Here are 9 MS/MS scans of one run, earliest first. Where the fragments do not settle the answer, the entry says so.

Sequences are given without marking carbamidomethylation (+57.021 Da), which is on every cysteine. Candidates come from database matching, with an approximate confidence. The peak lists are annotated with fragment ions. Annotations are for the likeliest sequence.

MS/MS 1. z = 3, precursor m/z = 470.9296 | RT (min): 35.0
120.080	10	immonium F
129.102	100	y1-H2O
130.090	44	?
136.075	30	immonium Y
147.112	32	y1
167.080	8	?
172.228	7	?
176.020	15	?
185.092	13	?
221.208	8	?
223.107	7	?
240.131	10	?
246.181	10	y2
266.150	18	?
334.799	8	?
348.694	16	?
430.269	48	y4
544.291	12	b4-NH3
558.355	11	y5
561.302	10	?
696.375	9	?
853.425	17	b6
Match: KREFYEKPSVK
Match probability: 90%
Chemical formula: C65H103N17O18
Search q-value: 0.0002

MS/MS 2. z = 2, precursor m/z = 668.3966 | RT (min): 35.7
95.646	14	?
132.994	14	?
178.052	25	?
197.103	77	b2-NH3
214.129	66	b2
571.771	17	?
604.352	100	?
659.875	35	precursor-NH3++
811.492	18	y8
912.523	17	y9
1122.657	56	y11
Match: GRPITGPGSRPLK
Match probability: 90%
Chemical formula: C58H102N20O16
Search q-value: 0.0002

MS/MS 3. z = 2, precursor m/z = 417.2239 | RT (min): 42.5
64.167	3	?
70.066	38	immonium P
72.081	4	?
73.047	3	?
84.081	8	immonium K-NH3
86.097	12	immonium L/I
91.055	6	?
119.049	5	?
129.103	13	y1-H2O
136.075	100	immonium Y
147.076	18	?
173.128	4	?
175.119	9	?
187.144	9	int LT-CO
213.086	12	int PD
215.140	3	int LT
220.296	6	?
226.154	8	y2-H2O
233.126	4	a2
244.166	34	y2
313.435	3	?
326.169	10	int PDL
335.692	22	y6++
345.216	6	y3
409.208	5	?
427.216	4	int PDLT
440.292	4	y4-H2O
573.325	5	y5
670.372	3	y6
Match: YPDLTPK
Match probability: 98%
Chemical formula: C39H60N8O12
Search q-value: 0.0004

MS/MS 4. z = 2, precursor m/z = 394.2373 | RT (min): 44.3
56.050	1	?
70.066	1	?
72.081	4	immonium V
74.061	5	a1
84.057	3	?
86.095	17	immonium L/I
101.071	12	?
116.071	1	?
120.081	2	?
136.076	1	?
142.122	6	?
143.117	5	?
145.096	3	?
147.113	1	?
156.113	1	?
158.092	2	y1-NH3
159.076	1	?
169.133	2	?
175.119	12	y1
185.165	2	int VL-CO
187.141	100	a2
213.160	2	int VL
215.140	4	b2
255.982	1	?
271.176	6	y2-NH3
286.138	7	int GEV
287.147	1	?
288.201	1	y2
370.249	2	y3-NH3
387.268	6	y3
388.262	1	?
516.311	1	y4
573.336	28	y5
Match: TIGEVLR
Match probability: 99%
Chemical formula: C34H62N10O11
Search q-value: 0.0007

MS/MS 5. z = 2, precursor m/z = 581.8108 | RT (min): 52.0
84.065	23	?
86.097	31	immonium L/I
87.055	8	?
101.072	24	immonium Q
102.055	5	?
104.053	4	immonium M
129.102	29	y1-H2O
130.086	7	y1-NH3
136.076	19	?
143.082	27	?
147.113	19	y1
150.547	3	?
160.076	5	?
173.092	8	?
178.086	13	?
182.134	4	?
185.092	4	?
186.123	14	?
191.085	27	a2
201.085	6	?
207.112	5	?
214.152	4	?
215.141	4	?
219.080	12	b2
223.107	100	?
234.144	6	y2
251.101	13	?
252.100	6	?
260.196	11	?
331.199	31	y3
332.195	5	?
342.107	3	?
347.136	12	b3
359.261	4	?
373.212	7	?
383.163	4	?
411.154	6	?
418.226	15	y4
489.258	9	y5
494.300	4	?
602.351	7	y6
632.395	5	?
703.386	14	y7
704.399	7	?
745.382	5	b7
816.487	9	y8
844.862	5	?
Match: SMQITLASPSK
Match probability: 99%
Chemical formula: C49H87N13O17S
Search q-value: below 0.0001

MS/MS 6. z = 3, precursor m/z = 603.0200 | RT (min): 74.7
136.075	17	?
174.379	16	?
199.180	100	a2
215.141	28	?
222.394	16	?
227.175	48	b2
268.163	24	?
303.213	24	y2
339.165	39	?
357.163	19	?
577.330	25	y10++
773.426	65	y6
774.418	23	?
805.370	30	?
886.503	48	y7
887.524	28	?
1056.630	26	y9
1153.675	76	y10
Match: LLELNAPGIIVQNEKR
Match probability: 90%
Chemical formula: C80H139N23O24
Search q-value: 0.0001

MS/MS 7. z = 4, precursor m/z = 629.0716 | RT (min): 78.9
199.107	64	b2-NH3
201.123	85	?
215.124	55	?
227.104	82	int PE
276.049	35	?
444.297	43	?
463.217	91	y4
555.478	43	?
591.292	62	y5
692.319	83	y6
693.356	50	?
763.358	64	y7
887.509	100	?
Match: SKEIAEHFEQVIPEIATQSSNR
Match probability: 60%

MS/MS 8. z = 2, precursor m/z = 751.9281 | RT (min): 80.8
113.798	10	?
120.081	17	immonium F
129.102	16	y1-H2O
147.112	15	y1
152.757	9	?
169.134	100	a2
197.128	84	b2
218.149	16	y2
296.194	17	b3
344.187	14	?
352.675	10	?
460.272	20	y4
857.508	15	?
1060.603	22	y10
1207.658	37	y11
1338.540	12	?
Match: VPVFGSELTIELAK
Match probability: 90%
Chemical formula: C70H115N15O21
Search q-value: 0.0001

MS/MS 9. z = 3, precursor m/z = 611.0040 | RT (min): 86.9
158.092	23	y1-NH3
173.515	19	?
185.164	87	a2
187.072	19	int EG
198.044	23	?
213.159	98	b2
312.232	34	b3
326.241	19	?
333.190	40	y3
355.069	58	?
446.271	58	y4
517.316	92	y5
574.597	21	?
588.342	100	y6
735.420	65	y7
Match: VLVILEEGNEFAALSAR
Match probability: 90%
Chemical formula: C82H135N21O26
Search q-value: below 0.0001

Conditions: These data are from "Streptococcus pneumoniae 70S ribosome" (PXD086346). Sample organism: Streptococcus pneumoniae TIGR4. The sample: strain: TIGR4; material: purified 70S ribosome; extract: in-gel trypsin digest, three gel slices. Proteins were cut into peptides with trypsin. Spectra were acquired on Q Exactive HF.